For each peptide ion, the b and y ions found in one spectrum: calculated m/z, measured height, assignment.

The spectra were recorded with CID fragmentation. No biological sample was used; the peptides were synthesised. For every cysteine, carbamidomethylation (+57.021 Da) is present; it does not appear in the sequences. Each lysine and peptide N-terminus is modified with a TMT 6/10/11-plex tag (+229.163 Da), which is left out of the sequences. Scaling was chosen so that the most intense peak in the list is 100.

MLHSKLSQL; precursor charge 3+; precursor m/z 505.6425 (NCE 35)
260.160=8% [y_2], 306.180=28% [b_3(2+)], 347.193=12% [y_3], 349.696=20% [b_4(2+)]
361.211=8% [b_1], 409.271=4% [y_5(2+)], 452.787=56% [y_6(2+)], 460.277=8% [y_4]
474.295=40% [b_2], 521.316=8% [y_7(2+)], 528.325=88% [b_5(2+)], 584.867=80% [b_6(2+)]
611.354=24% [b_3], 628.383=100% [b_7(2+)], 692.413=32% [b_8(2+)], 817.534=8% [y_5]
904.567=12% [y_6]

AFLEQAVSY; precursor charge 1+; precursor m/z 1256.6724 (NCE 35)
448.276=8% [b_2], 561.360=11% [b_3], 690.402=29% [b_4], 818.461=49% [b_5]
889.498=91% [b_6], 988.567=100% [b_7], 1075.599=48% [b_8]

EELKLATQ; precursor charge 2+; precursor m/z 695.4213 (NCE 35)
248.124=3% [y_2], 359.213=9% [b_1], 479.802=36% [b_4(2+)], 488.255=20% [b_2]
536.344=51% [b_5(2+)], 571.863=61% [b_6(2+)], 601.339=12% [b_3], 622.387=100% [b_7(2+)]
789.503=9% [y_5], 902.587=15% [y_6], 958.597=4% [b_4], 1031.630=10% [y_7]
1071.681=3% [b_5], 1142.719=7% [b_6], 1243.766=2% [b_7]

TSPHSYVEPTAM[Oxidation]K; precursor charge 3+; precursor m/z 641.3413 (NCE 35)
297.678=1% [y_3(2+)], 326.684=6% [b_4(2+)], 348.202=1% [y_4(2+)], 370.200=13% [b_5(2+)]
376.276=8% [y_1], 396.728=32% [y_5(2+)], 418.250=2% [b_2], 451.732=15% [b_6(2+)]
461.249=2% [y_6(2+)], 501.266=21% [b_7(2+)], 523.311=10% [y_2], 565.788=100% [b_8(2+)]
592.315=1% [y_8(2+)], 594.348=7% [y_3], 614.314=16% [b_9(2+)], 652.362=6% [b_4]
664.838=3% [b_10(2+)], 695.396=5% [y_4], 700.356=6% [b_11(2+)], 739.394=3% [b_5]
773.874=2% [b_12(2+)], 792.449=54% [y_5], 902.457=3% [b_6], 921.491=14% [y_6]
1001.525=5% [b_7], 1020.560=4% [y_7], 1130.568=16% [b_8]

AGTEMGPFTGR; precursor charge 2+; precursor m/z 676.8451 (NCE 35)
232.140=4% [y_2], 301.207=20% [b_1], 317.669=1% [y_6(2+)], 333.188=4% [y_3]
358.229=12% [b_2], 459.276=16% [b_3], 480.257=2% [y_4], 577.309=18% [y_5]
588.319=100% [b_4], 634.331=32% [y_6], 719.360=48% [b_5], 765.371=91% [y_7]
776.381=73% [b_6], 873.434=3% [b_7], 894.414=21% [y_8], 995.461=12% [y_9]
1020.502=34% [b_8], 1052.483=52% [y_10], 1121.550=13% [b_9], 1178.571=20% [b_10]

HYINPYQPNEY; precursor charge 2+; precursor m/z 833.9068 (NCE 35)
509.271=1% [b_6(2+)], 522.219=44% [y_4], 530.292=2% [b_2], 573.301=5% [b_7(2+)]
621.827=2% [b_8(2+)], 643.377=8% [b_3], 650.278=4% [y_5], 678.849=9% [b_9(2+)]
743.370=53% [b_10(2+)], 757.419=20% [b_4], 813.341=3% [y_6], 854.472=2% [b_5]
910.394=12% [y_7], 1017.536=14% [b_6], 1024.437=4% [y_8], 1145.594=100% [b_7]

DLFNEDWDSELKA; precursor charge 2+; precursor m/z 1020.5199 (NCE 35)
345.197=21% [b_1], 447.313=14% [y_2], 458.281=14% [b_2], 560.397=20% [y_3]
605.350=16% [b_3], 689.440=6% [y_4], 718.349=1% [y_10(2+)], 719.393=19% [b_4]
776.472=89% [y_5], 848.435=24% [b_5], 891.498=18% [y_6], 963.462=100% [b_6]
975.996=45% [b_12(2+)], 1077.578=77% [y_7], 1149.541=11% [b_7], 1192.605=23% [y_8]
1264.568=74% [b_8], 1321.647=10% [y_9], 1351.600=4% [b_9], 1435.690=16% [y_10]
1480.643=14% [b_10], 1582.759=12% [y_11], 1593.727=10% [b_11], 1695.843=11% [y_12]

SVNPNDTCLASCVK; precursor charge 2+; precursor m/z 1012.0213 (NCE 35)
317.202=10% [b_1], 376.276=20% [y_1], 416.271=17% [b_2], 475.344=7% [y_2]
530.314=50% [b_3], 627.366=5% [b_4], 635.375=15% [y_3], 722.407=35% [y_4]
741.409=8% [b_5], 747.368=4% [y_11(2+)], 793.444=28% [y_5], 804.390=1% [y_12(2+)]
856.436=100% [b_6], 906.528=14% [y_6], 957.484=12% [b_7], 1066.559=15% [y_7]
1117.515=9% [b_8], 1167.606=94% [y_8], 1230.599=13% [b_9], 1282.633=10% [y_9]
1301.636=17% [b_10], 1388.668=5% [b_11], 1396.676=5% [y_10], 1493.729=58% [y_11]
1548.698=5% [b_12], 1607.772=18% [y_12], 1647.767=10% [b_13], 1706.840=5% [y_13]